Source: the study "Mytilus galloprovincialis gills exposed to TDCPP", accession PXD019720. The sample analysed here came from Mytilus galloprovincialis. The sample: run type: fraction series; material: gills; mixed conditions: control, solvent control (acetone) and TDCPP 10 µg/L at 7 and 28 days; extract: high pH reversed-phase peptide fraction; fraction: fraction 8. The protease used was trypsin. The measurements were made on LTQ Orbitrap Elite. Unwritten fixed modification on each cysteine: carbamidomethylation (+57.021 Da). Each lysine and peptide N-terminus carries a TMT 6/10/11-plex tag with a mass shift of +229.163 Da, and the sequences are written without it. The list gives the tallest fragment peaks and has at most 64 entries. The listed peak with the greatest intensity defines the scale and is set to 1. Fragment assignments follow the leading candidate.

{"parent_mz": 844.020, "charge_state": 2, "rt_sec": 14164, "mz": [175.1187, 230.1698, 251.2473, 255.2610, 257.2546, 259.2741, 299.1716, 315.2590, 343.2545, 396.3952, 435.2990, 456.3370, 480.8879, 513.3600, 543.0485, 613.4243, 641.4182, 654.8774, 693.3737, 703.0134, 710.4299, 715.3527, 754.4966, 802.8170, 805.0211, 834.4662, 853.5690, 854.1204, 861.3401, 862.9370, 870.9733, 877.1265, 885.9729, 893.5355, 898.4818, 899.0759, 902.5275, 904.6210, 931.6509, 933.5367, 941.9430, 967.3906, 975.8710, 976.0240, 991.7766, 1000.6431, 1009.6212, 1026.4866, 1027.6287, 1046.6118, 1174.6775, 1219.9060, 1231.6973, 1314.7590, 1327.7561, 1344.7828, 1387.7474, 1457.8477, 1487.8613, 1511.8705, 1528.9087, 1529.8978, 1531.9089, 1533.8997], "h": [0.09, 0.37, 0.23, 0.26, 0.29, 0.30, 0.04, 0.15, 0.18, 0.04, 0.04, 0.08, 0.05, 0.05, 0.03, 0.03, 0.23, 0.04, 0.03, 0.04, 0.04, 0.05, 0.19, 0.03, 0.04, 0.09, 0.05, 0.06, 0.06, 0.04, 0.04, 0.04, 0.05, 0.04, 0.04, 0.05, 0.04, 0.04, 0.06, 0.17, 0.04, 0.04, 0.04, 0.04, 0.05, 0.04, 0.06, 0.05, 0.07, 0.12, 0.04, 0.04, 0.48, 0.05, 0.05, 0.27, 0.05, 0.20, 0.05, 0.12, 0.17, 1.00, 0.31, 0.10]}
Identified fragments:
| m/z | ion |
|---|---|
| 175.1187 | y1 +R |
| 834.4662 | y8 |
| 933.5367 | y9 +V |
| 1046.6118 | y10 +I |
| 1174.6775 | y11 +Q |
| 1231.6973 | y12 +G |
| 1344.7828 | y13 +I |
| 343.2545 | b1 +L |
| 456.3370 | b2 +I |
| 513.3600 | b3 +G |
| 641.4182 | b4 +Q |
| 754.4966 | b5 +I |
| 853.5690 | b6 +V |
| 1027.6287 | b8 +SS |
| 1327.7561 | y13-NH3 |
| 1009.6212 | b8-H2O |
| 315.2590 | a1 |
| 613.4243 | a4 |
| 299.1716 | int(IGQ) |
| 230.1698 | tag ion |
Best match: LIGQIVSSITASLR, very high, 99%
Modified residues: only the fixed ones; Molecular formula: C72[13C]4H136N19[15N]O22; Share of listed intensity explained: 39%; Backbone bonds with an ion: 8 of 13